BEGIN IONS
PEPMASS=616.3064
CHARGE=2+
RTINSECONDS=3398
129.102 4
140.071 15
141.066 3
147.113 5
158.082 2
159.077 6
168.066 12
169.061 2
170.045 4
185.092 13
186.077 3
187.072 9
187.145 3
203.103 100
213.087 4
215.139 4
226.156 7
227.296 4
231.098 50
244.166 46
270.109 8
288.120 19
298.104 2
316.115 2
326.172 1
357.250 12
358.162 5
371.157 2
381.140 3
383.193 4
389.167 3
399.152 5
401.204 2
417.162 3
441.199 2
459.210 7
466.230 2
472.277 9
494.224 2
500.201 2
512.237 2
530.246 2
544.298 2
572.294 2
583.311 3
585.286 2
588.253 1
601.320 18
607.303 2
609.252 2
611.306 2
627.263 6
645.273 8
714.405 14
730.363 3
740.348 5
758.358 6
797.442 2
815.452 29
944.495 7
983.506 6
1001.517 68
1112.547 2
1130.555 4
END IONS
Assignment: TEGETIEDLPK, probability 0.99
Modifications: none
Calculated mass: 1230.5980 Da
Matched intensity: 81%
Backbone bonds with an ion: 10 of 10
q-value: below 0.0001
Precursor neutral mass: 1230.598 Da
Order taken from the database: none
Ion assignments:
mz,ion
203.103,a2
1001.517,y9
231.098,b2
244.166,y2
815.452,y7
288.120,b3
601.320,y5
714.405,y6
357.250,y3
472.277,y4
187.072,int(EG)
270.109,b3-H2O
459.210,int(TIED)
226.156,y2-H2O
944.495,y8
159.077,int(EG-CO)
983.506,y9-H2O
147.113,y1
399.152,b4-H2O
358.162,int(IED)
213.087,b2-H2O
129.102,y1-H2O
215.139,int(TI)
1130.555,y10
417.162,b4
187.145,int(TI-CO)
389.167,a4
583.311,y5-H2O
401.204,int(GETI)
169.061,int(EG-H2O)
500.201,b5-H2O
1112.547,y10-H2O
298.104,int(EGE-H2O)
797.442,y7-H2O
607.303,precursor-H2O²⁺
316.115,int(EGE)
326.172,int(DLP)

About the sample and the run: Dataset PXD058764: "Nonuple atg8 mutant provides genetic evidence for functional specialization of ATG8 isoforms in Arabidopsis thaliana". The sample is from Arabidopsis thaliana. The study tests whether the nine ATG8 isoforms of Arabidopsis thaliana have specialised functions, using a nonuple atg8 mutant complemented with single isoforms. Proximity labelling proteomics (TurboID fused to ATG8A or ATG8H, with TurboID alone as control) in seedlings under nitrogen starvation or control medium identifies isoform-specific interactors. Sample conditions: strain: Col-0; material: seedlings, 7-day-old; extract: streptavidin pull-down of biotinylated proteins, on-bead trypsin digest. Digestion of the proteins employed trypsin. Spectra were recorded on Orbitrap Exploris 480 using HCD fragmentation.